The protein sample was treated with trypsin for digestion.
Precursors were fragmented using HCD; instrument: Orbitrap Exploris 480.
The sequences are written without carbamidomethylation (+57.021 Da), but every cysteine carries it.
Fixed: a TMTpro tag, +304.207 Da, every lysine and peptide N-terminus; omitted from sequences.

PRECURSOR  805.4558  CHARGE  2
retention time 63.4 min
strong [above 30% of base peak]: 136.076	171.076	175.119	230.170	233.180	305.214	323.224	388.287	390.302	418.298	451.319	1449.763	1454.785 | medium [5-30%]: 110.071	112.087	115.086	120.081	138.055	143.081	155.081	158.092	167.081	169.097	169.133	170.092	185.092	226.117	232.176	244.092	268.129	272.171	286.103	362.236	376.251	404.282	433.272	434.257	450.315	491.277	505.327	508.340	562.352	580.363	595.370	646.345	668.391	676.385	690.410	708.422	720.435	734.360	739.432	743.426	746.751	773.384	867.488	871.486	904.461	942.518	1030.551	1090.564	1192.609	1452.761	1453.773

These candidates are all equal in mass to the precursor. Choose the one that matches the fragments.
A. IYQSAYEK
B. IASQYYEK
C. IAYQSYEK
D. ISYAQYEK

D; ISYAQYEK.

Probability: 99%
Peak assignments: 305.214 [tag ion], 451.319 [y1], 418.298 [b1], 390.302 [a1], 136.076 [imm(Y)], 743.426 [y3], 1192.609 [y7], 580.363 [y2], 739.432 [b4], 867.488 [b5], 1030.551 [b6], 871.486 [y4], 505.327 [b2], 942.518 [y5], 668.391 [b3], 562.352 [y2-H2O]